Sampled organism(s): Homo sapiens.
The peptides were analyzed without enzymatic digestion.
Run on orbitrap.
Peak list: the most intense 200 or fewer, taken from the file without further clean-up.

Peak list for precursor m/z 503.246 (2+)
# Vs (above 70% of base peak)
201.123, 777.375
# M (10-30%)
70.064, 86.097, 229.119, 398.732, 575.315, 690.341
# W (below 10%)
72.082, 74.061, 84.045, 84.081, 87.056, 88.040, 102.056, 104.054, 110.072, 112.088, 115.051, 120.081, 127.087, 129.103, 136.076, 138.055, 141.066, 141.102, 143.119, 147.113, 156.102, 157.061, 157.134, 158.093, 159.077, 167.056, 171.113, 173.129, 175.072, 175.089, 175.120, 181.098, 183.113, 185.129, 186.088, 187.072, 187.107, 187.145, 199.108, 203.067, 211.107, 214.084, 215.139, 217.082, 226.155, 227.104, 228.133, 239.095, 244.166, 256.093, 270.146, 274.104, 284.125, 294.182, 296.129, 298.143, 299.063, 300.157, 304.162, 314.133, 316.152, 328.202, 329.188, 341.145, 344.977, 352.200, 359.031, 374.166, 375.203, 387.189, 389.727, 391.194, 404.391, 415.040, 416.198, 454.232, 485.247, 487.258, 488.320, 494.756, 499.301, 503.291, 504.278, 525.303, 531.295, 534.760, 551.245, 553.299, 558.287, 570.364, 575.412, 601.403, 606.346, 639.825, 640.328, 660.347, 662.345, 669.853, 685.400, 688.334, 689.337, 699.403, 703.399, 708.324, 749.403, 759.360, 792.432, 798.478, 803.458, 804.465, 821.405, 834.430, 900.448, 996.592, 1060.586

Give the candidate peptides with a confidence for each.
DISDALSER 98%

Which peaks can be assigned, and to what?
84.045 imm(E-18) | 86.097 imm(L/I) | 88.040 a1 | 102.056 imm(E) | 112.088 imm(R-17) | 157.134 int. AL-28 | 158.093 y1-17 | 159.077 int. DA-28 | 175.072 int. SD-28 | 175.120 y1 | 185.129 int. AL | 187.072 int. DA | 201.123 a2 | 203.067 int. SD | 211.107 b2-18 | 217.082 int. SE | 229.119 b2 | 256.093 int. SDA-18 | 274.104 int. SDA | 298.143 b3-18 | 300.157 int. DAL | 304.162 y2 | 316.152 b3 | 374.166 y3-17 | 387.189 int. ISDA | 391.194 y3 | 558.287 y5-17 | 575.315 y5 | 690.341 y6 | 759.360 y7-18 | 777.375 y7

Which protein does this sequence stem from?
Sorting nexin-6 (SNX6, Q9UNH7), residues 35 to 43.

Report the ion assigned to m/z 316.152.
The signal at m/z 316.152 corresponds to b3, namely the first 3 residues (DIS), charge 1+.

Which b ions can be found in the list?
b2 and b3.